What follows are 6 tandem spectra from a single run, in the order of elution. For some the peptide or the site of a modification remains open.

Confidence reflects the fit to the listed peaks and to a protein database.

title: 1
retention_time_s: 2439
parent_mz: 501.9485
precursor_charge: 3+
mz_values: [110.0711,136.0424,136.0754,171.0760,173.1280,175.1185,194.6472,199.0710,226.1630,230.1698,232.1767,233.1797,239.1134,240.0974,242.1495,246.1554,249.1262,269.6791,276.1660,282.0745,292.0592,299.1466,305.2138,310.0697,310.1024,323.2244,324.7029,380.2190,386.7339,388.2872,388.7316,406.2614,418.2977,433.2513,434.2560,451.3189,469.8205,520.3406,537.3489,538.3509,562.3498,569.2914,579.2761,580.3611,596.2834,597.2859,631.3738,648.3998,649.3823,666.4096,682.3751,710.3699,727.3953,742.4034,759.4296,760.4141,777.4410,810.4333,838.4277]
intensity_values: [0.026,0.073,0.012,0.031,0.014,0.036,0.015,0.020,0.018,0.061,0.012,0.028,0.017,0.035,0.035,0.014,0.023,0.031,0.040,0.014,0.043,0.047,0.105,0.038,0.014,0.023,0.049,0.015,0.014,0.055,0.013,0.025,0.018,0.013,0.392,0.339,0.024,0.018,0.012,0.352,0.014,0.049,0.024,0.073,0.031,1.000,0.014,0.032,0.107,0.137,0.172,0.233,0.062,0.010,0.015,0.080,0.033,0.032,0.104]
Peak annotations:
y1: 451.3189
y1^2+: 226.1630
y2: 538.3509
y2^2+: 269.6791
y3: 666.4096
b1: 434.2560
b2: 597.2859
b3: 710.3699
b4: 838.4277
y2-H2O: 520.3406
y3-H2O: 648.3998
y3-NH3: 649.3823
y3-H2O^2+: 324.7029
y4-NH3: 777.4410
y4-H2O^2+: 388.7316
b2-H2O: 579.2761
a1: 406.2614
a2: 569.2914
a3: 682.3751
a4: 810.4333
LQ internal: 242.1495
whole tag: 305.2138
Best match: (tmtpro)-EM(diox)LQQSK(tmtpro) (good)
Bond coverage: 6 of 6 | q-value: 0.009 | Observed mass: 1502.824 Da

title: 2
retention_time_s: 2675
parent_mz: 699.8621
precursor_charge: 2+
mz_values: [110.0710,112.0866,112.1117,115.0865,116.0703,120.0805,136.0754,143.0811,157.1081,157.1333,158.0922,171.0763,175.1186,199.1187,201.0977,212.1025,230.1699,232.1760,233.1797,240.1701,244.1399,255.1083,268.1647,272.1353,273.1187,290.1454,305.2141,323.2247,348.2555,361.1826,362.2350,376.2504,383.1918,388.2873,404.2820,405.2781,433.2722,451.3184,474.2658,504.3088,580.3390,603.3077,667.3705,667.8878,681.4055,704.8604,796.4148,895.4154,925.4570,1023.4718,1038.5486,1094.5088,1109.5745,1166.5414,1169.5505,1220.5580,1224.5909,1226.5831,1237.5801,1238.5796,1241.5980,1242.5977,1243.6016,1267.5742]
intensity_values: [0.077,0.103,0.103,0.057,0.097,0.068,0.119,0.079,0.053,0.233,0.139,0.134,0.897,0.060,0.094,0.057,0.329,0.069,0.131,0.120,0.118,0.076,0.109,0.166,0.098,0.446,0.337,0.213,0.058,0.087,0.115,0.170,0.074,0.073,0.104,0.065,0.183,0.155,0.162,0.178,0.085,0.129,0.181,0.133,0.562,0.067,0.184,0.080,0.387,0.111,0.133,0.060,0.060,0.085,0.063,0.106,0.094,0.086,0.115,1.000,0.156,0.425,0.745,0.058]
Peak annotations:
y1: 175.1186
y2: 290.1454
y3: 361.1826
y4: 474.2658
y5: 603.3077
y7: 895.4154
y8: 1023.4718
b1: 376.2504
b2: 504.3088
b3: 667.3705
b4: 796.4148
b5: 925.4570
b6: 1038.5486
b7: 1109.5745
y1-H2O: 157.1081
y1-NH3: 158.0922
y2-H2O: 272.1353
y2-NH3: 273.1187
a1: 348.2555
R-NH3 immonium: 112.0866
Y immonium: 136.0754
whole tag: 305.2141
Best match: (tmtpro)-AQYEEIAN(deam)R (firm)
Bond coverage: 8 of 8 | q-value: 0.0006 | Observed mass: 1397.710 Da

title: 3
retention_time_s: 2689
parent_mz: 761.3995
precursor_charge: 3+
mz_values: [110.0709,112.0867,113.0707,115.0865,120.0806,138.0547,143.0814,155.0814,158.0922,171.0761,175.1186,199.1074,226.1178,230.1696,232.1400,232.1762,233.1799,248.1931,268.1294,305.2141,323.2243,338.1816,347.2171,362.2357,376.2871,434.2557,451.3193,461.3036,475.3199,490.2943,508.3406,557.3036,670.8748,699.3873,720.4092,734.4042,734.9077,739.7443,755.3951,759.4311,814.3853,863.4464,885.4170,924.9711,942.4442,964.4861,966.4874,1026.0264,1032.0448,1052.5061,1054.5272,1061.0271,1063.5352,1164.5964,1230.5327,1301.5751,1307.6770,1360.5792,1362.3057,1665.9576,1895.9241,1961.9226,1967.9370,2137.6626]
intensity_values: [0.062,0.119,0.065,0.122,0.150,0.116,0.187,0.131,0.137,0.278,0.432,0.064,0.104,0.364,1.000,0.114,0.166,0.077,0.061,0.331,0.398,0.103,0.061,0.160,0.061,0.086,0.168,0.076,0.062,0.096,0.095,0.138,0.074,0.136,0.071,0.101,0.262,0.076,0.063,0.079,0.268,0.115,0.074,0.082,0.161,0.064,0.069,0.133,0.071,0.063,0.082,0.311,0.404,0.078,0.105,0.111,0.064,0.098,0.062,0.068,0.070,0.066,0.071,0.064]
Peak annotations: none
Best match: unidentified
Observed mass: 2281.177 Da

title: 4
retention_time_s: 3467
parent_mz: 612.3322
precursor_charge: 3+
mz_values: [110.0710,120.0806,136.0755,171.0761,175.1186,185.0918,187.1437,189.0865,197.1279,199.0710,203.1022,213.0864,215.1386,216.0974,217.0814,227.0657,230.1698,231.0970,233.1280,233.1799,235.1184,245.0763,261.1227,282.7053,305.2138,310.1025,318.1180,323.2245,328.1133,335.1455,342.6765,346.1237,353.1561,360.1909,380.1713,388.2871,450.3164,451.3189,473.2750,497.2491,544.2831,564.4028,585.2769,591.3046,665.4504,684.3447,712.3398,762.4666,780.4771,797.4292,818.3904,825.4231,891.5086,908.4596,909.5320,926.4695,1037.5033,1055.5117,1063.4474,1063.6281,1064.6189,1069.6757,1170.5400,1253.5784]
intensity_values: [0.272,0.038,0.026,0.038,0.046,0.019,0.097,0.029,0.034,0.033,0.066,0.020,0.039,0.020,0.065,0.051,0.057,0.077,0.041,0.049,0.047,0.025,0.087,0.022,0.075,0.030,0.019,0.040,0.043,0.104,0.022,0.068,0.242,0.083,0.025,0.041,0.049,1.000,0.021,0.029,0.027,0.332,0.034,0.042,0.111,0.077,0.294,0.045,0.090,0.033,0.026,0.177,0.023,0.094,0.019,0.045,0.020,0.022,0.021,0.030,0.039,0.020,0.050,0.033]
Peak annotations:
y1: 451.3189
y2: 564.4028
y2^2+: 282.7053
y3: 665.4504
y4: 780.4771
b2: 216.0974
b3: 353.1561
b6: 712.3398
b7: 825.4231
b8: 926.4695
b9: 1055.5117
b10: 1170.5400
y4-H2O: 762.4666
y5-H2O: 891.5086
b2-NH3: 199.0710
b3-H2O: 335.1455
b8-H2O: 908.4596
b9-H2O: 1037.5033
b11-H2O: 1253.5784
a6: 684.3447
a7: 797.4292
LT-CO internal: 187.1437
DT-CO internal: 189.0865
LT-H2O internal: 197.1279
TE-CO internal: 203.1022
TE-H2O internal: 213.0864
LT internal: 215.1386
DT internal: 217.0814
ED-H2O internal: 227.0657
TE internal: 231.0970
PY-CO internal: 233.1280
HP internal: 235.1184
ED internal: 245.0763
PY internal: 261.1227
TED-H2O internal: 328.1133
TED internal: 346.1237
PYV internal: 360.1909
PYVL internal: 473.2750
HPYV internal: 497.2491
H immonium: 110.0710
Y immonium: 136.0755
whole tag: 305.2138
Best match: SQHPYVLTEDTLK(tmtpro) (firm)
Bond coverage: 9 of 12 | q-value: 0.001 | Observed mass: 1833.975 Da

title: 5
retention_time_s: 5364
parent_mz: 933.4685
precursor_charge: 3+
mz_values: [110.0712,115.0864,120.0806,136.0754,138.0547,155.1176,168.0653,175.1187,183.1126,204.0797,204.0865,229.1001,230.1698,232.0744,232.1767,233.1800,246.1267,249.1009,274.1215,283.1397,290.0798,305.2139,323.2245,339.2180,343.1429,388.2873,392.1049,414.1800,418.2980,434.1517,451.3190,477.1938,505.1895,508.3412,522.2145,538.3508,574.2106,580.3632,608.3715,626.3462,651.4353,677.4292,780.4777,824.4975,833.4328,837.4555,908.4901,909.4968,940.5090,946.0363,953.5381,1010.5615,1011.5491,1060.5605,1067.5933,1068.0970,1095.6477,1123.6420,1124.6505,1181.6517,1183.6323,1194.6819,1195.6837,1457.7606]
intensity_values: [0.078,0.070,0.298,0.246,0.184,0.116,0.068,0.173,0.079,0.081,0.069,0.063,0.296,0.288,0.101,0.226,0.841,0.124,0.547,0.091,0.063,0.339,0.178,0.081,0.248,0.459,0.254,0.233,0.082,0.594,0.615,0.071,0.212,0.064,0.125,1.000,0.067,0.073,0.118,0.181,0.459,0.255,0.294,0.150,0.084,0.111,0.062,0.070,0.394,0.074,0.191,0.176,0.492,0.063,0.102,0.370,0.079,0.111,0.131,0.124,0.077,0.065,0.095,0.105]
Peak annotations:
y1: 451.3190
y2: 538.3508
y3: 651.4353
y4: 780.4777
y5: 940.5090
y6: 1011.5491
y8: 1181.6517
y10: 1457.7606
y13^2+: 1067.5933
b2: 274.1215
b3: 434.1517
b4: 505.1895
y12-NH3^2+: 1010.5615
a2: 246.1267
a4: 477.1938
C(cam)A-CO internal: 204.0797
C(cam)A internal: 232.0744
C(cam)E internal: 290.0798
C(cam)AC(cam) internal: 392.1049
PFK(tmtpro) internal: 677.4292
PFK(tmtpro)F internal: 824.4975
C(cam)PFK(tmtpro) internal: 837.4555
PFK(tmtpro)FE internal: 953.5381
F immonium: 120.0806
whole tag: 305.2139
Best match: C(cam)LC(cam)AC(cam)PFK(tmtpro)FEGIAC(cam)EISK(tmtpro) (firm)
Bond coverage: 12 of 17 | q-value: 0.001 | Observed mass: 2797.384 Da

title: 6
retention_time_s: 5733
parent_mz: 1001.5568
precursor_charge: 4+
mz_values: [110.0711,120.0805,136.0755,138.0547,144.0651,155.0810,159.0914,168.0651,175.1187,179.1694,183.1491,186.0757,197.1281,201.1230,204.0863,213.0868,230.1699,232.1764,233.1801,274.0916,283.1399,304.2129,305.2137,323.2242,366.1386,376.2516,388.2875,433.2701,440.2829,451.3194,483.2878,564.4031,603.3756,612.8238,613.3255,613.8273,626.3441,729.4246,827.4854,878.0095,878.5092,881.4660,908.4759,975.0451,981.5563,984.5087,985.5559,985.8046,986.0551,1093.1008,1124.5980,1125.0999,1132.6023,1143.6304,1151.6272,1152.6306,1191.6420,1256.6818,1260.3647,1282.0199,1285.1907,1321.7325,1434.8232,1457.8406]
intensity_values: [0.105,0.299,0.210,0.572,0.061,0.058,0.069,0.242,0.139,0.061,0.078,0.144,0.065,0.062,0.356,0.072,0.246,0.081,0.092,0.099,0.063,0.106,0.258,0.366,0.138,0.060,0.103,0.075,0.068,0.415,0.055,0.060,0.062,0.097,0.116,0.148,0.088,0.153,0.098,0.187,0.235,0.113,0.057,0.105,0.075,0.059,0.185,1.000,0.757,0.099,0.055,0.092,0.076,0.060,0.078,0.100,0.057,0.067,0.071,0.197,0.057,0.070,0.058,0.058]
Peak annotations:
y1: 451.3194
y2^2+: 304.2129
y6^2+: 483.2878
y8: 1151.6272
y10: 1321.7325
y11: 1434.8232
y20^2+: 1124.5980
b1: 433.2701
b3: 603.3756
b5: 881.4660
b10: 1457.8406
b10^2+: 729.4246
b12^2+: 827.4854
b13^2+: 878.0095
Y immonium: 136.0755
whole tag: 305.2137
b13^2+ iso1: 878.5092
y20^2+ iso1: 1125.0999
y8 iso1: 1152.6306
Best match: (tmtpro)-QGLYDRLPPLPVTP(ox)GMEGAGVVIAVGEGVSDRK(tmtpro) as its M+1 isotope (fair); or (tmtpro)-QGLYDRLPPLPVTPGM(ox)EGAGVVIAVGEGVSDRK(tmtpro) as its M+1 isotope (speculative)
Observed mass: 4002.198 Da (M+1 peak)

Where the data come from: The sample comes from Homo sapiens. The proteins underwent trypsin digestion. For these measurements the instrument was Orbitrap Exploris 480 and fragmentation was done by HCD.